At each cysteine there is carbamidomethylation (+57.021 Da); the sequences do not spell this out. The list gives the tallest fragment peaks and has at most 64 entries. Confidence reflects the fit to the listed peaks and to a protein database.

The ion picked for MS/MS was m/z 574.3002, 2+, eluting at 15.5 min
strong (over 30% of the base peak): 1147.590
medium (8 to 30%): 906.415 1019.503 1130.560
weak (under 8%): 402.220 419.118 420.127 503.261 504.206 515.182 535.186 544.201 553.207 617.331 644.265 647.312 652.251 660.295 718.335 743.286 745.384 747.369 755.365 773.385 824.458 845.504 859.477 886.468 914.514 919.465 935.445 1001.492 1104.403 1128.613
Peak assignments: 906.415: y_7 | 1019.503: y_8 | 402.220: b_3 | 660.295: b_5 | 773.385: b_6 | 886.468: b_7 | 1001.492: b_8 | 755.365: b_6-18 | 745.384: a_6 | 1147.590: prec
Best match: KLCEELLDK
Confidence in the match: confident, 99%
Formula: C49H86N12O17S | Calculated mass: 1146.5955 Da | Mass error: -8.4 ppm | Cleavages seen: 7 of 8 | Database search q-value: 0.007 | Residues whose order the peaks leave open: none

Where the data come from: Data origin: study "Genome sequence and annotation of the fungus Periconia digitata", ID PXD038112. Sample from Periconia digitata. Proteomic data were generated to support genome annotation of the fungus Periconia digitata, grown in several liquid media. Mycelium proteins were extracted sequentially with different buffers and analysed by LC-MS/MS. Conditions of this sample: strain: Y3 (CNCM I-4278); material: mycelium. For digestion, trypsin was used. The experiment used timsTOF Pro as its mass spectrometer.